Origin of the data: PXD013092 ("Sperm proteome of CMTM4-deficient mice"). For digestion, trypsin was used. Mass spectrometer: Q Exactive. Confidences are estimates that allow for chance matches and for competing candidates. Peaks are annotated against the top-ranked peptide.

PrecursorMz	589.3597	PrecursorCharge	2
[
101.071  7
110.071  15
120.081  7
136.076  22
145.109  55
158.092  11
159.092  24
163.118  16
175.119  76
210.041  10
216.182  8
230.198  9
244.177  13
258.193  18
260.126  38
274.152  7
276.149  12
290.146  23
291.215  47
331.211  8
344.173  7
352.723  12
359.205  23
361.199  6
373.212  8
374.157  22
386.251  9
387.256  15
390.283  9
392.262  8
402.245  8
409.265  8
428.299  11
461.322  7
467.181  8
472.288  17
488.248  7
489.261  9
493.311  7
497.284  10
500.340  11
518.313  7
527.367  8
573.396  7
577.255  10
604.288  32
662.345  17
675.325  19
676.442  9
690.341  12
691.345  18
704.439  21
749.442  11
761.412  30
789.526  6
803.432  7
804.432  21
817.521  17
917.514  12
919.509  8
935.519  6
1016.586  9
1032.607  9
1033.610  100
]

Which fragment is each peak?
175.119 (y1), 361.199 (y2), 662.345 (y5), 761.412 (y6), 573.396 (b3), 704.439 (b4), 352.723 (b4++), 817.521 (b5), 409.265 (b5++), 158.092 (y1-NH3), 344.173 (y2-NH3), 676.442 (a4), 789.526 (a5), 159.092 (W immonium), 145.109 (whole tag)

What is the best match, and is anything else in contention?
[iTRAQ4plex]-K[iTRAQ4plex]VGMLWR
Match confidence: 0.99

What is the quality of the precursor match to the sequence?
The calculated m/z is 589.3595, so the error is +0.3 ppm.

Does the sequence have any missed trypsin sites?
1 altogether: after K1.

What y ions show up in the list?
y1, y2, y5 and y6.